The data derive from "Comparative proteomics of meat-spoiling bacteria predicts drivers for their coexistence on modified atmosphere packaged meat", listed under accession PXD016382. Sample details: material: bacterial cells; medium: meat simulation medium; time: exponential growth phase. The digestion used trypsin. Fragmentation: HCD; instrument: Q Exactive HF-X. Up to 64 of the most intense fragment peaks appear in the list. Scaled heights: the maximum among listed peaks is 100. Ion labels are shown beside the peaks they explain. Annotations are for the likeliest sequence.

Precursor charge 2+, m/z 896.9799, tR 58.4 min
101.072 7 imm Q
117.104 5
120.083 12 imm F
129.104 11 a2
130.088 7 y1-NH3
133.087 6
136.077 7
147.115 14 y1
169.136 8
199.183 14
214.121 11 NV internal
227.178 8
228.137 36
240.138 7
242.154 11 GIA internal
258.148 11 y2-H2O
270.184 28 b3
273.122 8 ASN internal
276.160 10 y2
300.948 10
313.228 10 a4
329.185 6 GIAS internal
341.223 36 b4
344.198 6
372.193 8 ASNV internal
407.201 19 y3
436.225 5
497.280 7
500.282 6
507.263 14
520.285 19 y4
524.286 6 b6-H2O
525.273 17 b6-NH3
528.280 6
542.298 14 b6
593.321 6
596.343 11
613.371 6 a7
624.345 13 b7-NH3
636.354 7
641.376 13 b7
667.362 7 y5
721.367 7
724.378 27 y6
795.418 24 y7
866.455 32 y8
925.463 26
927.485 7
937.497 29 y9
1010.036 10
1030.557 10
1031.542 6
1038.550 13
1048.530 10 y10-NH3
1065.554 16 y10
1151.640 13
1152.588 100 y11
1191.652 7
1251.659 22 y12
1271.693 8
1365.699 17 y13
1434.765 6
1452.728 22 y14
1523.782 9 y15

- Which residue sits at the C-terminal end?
  It is lysine (K).

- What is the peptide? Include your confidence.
  #1 VGIASNVSQAAAGFLMEK [0.99]

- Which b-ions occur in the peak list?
  b3, b4, b6 and b7.

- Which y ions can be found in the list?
  y1, y2, y3, y4, y5, y6, y7, y8, y9, y10, y11, y12, y13, y14 and y15.

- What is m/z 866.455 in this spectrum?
  m/z 866.455 is identified as y8, representing the last 8 residues (AAGFLMEK), charge 1+.

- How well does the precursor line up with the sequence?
  Error in ppm: +14.7 (calculated m/z 896.9667).